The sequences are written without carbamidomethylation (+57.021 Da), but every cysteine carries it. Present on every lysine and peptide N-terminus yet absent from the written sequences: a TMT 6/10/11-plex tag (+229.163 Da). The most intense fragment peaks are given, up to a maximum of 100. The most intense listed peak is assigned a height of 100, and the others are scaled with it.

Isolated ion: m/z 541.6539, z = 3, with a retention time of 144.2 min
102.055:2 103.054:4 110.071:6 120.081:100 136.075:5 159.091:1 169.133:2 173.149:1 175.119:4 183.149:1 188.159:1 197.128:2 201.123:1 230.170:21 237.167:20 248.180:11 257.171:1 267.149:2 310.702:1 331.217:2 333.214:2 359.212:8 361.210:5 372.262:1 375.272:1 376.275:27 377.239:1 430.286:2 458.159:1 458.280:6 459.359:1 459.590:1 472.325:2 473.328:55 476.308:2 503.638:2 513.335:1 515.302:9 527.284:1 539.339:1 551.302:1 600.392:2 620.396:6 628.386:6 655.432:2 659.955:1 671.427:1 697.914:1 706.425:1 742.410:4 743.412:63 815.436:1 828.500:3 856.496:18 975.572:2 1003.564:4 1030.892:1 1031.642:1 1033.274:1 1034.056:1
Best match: EVGLDLFFPK 0.99
PTMs: only the fixed ones | Theoretical neutral mass: 1621.9485 Da | Precursor error: -5.3 ppm | Matched intensity: 81% | Taxon: Mus musculus | Measured neutral mass: 1621.940 Da
Peaks accounted for:
376.275 y1
473.328 y2
237.167 y2(2+)
620.396 y3
310.702 y3(2+)
359.212 b1
458.280 b2
515.302 b3
628.386 b4
743.412 b5
856.496 b6
1003.564 b7
331.217 a1
430.286 a2
600.392 a4
828.500 a6
975.572 a7
102.055 Imm-E
120.081 Imm-F
230.170 intact tag

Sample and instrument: The biological material was derived from Mus musculus. The sample: material: primary lung fibroblasts; tmt channels: control, hypoosmotic, hyperosmotic, low temperature, high temperature (duplicates) mixed in one run. The peptides result from digestion with trypsin. Instrument used: Q Exactive. Fragmentation used: HCD.